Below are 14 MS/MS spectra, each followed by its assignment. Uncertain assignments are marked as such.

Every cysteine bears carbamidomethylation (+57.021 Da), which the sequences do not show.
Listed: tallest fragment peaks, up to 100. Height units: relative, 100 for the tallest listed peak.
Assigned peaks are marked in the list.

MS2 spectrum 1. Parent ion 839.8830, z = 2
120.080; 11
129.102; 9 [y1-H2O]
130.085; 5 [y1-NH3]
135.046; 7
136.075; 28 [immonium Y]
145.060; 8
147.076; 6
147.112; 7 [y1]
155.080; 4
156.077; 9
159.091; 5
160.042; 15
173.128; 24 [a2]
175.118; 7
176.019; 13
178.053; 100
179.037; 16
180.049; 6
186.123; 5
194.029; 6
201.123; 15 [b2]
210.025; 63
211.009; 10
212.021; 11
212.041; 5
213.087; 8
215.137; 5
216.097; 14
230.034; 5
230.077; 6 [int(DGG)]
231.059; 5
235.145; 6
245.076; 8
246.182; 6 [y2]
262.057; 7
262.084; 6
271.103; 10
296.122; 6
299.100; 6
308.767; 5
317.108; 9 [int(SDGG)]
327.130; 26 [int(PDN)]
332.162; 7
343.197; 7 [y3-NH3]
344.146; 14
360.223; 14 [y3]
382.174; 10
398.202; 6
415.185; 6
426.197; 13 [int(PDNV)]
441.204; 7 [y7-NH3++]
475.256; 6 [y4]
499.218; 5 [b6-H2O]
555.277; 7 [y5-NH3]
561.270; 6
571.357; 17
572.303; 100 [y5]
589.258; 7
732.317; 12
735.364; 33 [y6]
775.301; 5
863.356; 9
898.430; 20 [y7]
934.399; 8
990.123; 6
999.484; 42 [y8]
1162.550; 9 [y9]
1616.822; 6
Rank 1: ISDGGSYTYYPDNVK
Estimated confidence: firm, 99%

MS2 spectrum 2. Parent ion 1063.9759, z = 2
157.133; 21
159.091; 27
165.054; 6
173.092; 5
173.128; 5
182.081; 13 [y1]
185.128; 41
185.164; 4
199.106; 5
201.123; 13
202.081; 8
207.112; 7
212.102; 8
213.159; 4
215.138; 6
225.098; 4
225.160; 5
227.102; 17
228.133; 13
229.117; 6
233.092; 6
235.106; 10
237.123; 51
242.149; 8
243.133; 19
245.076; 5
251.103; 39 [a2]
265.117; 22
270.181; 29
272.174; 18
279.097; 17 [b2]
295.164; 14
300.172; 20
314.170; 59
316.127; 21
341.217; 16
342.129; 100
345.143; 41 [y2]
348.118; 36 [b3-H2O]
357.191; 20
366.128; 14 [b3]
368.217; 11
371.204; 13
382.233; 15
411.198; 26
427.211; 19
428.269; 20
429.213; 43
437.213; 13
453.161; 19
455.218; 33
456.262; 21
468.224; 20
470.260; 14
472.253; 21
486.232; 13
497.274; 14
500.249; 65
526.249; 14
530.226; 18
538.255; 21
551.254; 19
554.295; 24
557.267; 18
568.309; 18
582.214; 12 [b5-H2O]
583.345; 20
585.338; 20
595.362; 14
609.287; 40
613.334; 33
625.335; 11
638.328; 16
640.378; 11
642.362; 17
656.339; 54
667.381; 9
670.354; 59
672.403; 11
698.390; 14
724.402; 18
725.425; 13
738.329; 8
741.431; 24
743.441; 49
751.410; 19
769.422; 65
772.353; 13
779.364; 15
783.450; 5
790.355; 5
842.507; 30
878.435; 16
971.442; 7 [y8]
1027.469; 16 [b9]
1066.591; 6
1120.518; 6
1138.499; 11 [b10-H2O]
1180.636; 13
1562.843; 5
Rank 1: DYSFSISNLEPEDIATYY
Estimated confidence: fair, 80%
Alternatives: something unlisted (speculative, 20%)

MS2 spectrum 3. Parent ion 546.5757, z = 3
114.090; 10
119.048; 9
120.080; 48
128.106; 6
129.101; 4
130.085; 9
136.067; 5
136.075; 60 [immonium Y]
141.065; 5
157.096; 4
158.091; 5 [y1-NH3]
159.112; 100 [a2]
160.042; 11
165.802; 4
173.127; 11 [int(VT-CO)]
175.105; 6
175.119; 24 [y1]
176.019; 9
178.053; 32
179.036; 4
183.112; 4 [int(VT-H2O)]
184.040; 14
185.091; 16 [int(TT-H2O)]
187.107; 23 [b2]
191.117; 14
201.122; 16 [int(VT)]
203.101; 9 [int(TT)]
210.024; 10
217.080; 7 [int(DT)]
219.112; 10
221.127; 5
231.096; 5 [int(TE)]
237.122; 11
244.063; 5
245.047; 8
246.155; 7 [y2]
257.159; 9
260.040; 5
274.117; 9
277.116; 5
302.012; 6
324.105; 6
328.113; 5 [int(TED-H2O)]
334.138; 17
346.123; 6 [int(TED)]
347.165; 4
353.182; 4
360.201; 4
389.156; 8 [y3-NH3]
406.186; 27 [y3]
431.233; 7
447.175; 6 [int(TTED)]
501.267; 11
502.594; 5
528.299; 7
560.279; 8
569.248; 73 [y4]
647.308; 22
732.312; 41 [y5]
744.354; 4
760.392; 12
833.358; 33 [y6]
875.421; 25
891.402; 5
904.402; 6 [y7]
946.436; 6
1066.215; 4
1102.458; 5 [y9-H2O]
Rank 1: SVTTEDTATYYCAR
Estimated confidence: firm, 99%

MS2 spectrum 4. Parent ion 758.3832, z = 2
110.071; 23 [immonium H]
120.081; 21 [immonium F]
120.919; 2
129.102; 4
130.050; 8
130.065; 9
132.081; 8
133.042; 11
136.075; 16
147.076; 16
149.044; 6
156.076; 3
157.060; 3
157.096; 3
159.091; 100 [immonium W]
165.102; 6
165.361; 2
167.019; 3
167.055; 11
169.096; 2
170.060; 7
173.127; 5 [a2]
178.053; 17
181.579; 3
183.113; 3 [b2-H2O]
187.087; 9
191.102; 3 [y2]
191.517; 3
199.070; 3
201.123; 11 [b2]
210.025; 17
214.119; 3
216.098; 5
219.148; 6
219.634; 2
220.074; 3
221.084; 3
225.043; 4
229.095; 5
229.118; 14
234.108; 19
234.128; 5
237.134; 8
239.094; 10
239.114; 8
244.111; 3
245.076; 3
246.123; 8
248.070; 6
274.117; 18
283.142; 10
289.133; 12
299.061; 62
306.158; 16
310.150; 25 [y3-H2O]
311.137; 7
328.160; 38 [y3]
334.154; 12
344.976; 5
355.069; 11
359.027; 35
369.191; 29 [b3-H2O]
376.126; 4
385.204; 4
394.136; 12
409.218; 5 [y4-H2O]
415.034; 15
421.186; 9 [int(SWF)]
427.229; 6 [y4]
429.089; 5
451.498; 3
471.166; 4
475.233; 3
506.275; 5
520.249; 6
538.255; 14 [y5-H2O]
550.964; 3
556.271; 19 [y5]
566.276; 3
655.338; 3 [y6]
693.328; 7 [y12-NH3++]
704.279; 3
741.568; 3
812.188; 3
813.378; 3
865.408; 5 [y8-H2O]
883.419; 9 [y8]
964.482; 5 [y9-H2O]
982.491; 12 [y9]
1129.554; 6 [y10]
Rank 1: ISWFVNNVEVHTA
Estimated confidence: firm, 99%

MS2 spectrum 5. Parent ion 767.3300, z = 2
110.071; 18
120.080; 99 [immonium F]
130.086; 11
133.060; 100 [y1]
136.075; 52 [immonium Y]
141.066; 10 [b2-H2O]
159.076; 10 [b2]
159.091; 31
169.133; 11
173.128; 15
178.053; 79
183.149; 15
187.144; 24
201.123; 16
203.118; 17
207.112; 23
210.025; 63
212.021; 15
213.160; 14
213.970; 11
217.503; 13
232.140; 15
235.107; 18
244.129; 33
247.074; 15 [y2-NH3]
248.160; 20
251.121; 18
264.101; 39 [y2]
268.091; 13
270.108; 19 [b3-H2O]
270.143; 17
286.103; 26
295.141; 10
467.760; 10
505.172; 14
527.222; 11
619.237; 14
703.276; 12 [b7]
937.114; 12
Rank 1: ASESVDNYGISFMN
Estimated confidence: good, 85%
Alternatives: something unlisted (speculative, 15%)

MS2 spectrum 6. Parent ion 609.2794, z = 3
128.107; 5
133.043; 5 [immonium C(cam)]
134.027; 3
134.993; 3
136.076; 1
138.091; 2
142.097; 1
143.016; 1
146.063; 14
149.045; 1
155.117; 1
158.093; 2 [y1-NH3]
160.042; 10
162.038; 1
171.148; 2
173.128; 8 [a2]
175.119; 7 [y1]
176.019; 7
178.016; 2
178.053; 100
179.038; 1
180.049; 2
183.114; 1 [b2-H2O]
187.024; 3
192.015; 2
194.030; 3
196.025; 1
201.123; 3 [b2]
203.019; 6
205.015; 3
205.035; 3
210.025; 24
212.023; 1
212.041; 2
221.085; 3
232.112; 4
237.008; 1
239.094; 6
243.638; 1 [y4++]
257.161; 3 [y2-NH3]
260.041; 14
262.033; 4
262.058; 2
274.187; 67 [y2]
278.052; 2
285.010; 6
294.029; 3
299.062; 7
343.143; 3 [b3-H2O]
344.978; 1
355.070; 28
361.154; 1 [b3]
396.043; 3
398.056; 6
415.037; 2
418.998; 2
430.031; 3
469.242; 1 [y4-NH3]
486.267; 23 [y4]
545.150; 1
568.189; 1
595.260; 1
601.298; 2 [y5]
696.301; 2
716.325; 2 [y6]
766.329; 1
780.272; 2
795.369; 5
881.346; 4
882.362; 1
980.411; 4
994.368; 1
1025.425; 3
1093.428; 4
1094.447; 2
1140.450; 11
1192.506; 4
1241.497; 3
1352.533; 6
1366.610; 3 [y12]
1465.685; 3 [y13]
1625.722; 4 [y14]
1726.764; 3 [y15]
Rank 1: VTCVVVDVSEDDPDVR with a sodium ion in place of a proton (+21.982 Da) (unlocalised)
Estimated confidence: good, 90%

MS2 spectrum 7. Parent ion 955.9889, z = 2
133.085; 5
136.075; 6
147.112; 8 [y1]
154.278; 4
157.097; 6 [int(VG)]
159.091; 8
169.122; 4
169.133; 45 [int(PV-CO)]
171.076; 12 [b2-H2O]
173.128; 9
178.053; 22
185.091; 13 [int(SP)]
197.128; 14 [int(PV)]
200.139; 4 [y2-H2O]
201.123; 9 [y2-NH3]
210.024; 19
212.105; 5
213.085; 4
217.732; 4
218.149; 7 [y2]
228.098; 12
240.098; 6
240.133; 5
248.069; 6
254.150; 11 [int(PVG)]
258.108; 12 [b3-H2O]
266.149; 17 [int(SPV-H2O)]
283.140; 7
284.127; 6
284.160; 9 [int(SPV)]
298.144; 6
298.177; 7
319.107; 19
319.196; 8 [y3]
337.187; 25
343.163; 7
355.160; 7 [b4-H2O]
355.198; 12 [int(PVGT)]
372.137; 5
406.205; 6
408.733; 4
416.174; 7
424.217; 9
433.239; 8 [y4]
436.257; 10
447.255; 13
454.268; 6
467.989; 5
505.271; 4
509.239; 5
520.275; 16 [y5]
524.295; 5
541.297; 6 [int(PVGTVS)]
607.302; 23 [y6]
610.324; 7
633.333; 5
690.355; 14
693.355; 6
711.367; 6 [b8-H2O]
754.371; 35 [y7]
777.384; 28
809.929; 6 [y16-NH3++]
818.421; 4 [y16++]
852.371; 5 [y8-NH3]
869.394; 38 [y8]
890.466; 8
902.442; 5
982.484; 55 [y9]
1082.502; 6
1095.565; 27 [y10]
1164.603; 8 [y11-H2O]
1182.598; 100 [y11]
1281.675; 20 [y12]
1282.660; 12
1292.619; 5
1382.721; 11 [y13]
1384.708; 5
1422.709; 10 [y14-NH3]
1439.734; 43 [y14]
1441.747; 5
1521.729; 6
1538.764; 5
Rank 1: TSSPVGTVSLIDFSSNTAK
Estimated confidence: firm, 99%

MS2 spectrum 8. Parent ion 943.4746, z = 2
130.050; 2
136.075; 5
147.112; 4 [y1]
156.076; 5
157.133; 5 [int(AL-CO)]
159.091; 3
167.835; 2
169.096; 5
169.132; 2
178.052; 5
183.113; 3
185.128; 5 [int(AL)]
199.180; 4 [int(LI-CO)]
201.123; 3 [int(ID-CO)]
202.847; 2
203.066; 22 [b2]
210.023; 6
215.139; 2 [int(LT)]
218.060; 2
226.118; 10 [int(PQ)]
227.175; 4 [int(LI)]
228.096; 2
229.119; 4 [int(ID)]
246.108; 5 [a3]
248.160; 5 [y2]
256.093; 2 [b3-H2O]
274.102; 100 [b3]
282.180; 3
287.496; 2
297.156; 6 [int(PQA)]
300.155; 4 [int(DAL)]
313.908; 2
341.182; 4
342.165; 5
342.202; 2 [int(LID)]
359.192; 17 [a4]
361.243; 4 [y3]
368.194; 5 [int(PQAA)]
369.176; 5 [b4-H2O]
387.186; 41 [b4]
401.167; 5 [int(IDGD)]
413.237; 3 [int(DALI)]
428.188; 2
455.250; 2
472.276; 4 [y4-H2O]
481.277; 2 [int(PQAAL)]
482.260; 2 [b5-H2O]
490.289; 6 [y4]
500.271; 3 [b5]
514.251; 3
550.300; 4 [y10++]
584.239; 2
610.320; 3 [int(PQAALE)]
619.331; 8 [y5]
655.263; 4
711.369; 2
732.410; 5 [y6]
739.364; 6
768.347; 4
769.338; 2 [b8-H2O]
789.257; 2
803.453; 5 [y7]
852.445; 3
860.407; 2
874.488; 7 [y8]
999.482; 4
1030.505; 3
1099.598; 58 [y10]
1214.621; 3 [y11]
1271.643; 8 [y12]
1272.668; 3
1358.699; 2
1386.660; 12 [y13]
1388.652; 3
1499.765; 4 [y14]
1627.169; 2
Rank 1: SDALIDGDPQAALEELTK
Estimated confidence: firm, 99%

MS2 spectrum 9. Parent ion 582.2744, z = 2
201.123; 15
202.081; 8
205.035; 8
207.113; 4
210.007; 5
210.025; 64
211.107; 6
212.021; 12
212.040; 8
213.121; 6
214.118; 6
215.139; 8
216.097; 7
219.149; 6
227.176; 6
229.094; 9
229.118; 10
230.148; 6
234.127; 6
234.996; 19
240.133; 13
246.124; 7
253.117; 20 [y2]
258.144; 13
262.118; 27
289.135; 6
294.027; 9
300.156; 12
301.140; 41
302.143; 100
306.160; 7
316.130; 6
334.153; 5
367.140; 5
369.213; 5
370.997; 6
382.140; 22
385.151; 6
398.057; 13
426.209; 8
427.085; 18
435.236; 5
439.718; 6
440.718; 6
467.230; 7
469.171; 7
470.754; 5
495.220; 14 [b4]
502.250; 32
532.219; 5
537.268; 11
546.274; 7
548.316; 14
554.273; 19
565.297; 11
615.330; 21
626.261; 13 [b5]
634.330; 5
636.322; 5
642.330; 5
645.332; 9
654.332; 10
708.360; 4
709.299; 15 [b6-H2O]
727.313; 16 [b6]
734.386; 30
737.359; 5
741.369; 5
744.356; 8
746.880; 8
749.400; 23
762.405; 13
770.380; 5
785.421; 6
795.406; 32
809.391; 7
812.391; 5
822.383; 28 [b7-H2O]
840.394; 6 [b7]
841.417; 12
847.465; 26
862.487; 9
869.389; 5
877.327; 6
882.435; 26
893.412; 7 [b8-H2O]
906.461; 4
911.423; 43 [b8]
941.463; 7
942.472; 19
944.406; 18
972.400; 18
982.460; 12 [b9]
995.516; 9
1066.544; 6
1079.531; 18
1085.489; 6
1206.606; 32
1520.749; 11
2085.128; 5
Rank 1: DEIHMTIAAY
Estimated confidence: good, 90%

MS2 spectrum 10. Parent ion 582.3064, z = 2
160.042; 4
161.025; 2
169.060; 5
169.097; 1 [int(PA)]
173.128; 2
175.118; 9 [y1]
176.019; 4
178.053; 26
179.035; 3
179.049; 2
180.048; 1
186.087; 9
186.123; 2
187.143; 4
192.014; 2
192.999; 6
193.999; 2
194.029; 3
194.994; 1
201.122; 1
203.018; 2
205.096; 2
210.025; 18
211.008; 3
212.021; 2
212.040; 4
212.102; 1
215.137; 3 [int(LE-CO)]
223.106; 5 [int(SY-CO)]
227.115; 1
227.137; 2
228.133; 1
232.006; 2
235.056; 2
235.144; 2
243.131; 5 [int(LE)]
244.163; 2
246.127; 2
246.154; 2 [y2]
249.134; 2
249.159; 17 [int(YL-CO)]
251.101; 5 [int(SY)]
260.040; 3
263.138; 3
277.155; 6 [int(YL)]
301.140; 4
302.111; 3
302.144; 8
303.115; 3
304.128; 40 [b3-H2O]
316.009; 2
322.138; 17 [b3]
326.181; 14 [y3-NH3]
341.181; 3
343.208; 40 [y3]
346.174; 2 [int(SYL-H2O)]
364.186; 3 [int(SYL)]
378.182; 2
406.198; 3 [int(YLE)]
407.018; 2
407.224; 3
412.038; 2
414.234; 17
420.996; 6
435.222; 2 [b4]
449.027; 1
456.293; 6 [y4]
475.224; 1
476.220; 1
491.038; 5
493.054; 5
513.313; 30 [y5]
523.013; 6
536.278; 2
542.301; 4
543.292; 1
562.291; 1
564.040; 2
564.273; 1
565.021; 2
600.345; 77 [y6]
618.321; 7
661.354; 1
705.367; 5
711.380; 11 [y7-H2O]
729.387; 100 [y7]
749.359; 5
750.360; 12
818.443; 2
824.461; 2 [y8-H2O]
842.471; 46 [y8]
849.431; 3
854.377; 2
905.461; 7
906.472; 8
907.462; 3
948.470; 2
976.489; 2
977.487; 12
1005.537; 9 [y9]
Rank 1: ASYLESGIPAR
Estimated confidence: fair, 75%
Alternatives: something unlisted (speculative, 25%)

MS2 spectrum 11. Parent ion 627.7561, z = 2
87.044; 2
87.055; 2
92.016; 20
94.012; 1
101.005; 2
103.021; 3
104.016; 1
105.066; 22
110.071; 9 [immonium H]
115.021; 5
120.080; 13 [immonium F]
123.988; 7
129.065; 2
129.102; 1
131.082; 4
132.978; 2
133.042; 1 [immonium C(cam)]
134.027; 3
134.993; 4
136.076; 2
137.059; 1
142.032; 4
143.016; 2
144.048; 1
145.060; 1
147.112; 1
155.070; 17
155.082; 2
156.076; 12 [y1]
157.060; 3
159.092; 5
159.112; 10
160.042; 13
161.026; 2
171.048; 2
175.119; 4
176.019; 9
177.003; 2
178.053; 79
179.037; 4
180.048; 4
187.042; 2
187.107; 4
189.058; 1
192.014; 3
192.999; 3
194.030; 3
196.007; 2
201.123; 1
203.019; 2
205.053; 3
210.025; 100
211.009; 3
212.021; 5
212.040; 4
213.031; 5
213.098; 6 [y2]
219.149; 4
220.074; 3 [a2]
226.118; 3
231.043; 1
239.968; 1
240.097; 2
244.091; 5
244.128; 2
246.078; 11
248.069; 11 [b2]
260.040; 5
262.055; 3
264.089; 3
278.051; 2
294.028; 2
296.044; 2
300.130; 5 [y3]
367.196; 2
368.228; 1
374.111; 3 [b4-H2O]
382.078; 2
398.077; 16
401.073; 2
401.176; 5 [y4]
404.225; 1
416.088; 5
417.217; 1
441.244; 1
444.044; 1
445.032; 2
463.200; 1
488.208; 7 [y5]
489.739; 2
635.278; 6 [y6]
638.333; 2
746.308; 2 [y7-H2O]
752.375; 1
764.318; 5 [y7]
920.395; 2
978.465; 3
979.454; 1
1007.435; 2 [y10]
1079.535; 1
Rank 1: SCSGVEFSTSGH
Estimated confidence: firm, 99%

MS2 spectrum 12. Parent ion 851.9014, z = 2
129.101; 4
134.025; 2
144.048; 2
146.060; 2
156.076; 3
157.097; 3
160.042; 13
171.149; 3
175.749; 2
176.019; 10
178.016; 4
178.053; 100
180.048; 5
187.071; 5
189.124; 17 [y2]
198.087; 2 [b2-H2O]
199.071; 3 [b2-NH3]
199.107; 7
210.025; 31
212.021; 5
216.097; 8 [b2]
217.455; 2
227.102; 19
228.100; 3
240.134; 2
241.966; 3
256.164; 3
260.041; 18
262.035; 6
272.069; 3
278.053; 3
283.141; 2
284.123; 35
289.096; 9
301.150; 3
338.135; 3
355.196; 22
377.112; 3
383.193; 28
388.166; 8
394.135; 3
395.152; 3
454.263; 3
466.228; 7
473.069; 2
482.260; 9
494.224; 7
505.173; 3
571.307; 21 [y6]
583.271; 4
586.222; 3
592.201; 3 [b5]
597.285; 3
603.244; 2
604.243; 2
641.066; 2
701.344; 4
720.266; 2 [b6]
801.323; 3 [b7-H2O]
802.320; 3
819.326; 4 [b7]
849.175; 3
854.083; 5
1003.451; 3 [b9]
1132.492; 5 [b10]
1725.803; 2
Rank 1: SQSECQVLAEPEGVVA
Estimated confidence: good, 90%

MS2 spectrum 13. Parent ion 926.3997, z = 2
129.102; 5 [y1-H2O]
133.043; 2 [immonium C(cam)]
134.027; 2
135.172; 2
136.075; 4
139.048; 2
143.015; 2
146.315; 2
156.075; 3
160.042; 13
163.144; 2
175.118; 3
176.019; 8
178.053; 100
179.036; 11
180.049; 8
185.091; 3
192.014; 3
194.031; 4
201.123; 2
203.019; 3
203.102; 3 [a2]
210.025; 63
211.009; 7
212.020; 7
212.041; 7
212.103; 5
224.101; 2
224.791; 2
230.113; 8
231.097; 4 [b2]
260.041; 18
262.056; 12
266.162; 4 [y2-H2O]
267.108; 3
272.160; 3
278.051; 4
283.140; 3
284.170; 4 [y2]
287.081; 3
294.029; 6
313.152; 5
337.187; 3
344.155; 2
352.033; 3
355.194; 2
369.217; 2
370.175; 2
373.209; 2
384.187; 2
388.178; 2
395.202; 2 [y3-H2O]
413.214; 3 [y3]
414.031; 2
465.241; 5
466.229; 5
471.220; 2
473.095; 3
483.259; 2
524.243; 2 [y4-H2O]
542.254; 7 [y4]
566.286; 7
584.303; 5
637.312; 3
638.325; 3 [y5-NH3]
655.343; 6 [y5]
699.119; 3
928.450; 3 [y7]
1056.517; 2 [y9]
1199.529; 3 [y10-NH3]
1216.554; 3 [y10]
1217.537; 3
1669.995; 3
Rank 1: TEGSCVCGACLLEEHK via the M+2 peak
Estimated confidence: good, 90%

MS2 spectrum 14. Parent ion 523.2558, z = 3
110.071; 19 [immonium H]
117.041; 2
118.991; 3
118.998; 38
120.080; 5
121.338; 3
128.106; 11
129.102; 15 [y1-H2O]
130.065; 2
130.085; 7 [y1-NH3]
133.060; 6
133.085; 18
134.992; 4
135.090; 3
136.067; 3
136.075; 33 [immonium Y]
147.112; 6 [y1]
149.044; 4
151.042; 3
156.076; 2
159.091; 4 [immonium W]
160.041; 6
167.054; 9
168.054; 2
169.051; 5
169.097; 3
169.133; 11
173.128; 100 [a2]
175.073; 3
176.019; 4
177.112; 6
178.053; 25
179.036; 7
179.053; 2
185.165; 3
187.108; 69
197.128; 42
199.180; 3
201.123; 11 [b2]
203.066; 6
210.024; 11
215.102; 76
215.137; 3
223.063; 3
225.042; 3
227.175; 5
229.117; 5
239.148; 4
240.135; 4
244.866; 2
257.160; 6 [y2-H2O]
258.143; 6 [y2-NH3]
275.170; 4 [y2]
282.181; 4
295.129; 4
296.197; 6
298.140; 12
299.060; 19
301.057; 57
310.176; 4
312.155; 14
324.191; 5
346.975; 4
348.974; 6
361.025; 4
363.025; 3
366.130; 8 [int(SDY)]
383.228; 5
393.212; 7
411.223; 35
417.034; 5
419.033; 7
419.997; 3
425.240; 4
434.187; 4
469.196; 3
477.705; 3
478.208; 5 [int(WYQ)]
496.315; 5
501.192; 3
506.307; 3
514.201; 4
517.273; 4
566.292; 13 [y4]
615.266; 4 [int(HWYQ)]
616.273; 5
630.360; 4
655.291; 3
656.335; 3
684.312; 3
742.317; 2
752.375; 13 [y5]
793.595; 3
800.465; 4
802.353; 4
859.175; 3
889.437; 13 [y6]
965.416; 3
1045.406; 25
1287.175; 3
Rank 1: SISDYLHWYQQK
Estimated confidence: good, 90%

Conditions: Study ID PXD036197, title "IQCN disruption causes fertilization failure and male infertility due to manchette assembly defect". Taxon: Mus musculus. The proteins underwent trypsin digestion. Measurements were performed with Q Exactive HF as the instrument. Processing: isotope clusters collapsed and converted to charge 1; other peaks left as measured.